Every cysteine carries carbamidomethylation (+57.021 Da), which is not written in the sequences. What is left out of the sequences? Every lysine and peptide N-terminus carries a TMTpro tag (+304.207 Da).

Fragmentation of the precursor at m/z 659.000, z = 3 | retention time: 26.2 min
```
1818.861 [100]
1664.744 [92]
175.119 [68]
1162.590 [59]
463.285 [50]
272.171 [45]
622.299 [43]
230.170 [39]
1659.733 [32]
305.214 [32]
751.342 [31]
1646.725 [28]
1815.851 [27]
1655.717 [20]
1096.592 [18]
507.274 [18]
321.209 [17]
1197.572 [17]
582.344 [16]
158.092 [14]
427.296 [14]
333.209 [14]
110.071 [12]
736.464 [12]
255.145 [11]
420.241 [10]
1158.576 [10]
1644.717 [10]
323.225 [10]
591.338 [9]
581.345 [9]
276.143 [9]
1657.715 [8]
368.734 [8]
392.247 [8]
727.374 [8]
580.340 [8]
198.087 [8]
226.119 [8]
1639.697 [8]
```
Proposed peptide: SDDEQSSADKER
Estimated probability: 99%
Modified residues: only the fixed ones
Molecular formula: C67[13C]14H133N19[15N]4O33
Theoretical neutral mass: 1973.9787 Da
Matched intensity: 26%
Bond coverage: 7 of 11
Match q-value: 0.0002
Protein's organism: Mus musculus
Precursor neutral mass: 1973.978 Da
Peak assignments:
m/z 158.092: y1-NH3
m/z 175.119: y1
m/z 305.214: cleaved tag
m/z 368.734: y3++
m/z 392.247: b1
m/z 507.274: b2
m/z 622.299: b3
m/z 736.464: y3
m/z 751.342: b4
m/z 1096.592: y7

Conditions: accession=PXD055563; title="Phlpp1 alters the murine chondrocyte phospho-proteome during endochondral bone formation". Material from Mus musculus was analysed. Conditions of this sample: material: chondrocytes; extract: total protein (unenriched); fraction: 08. Protease: trypsin. MS used: Orbitrap Fusion Lumos.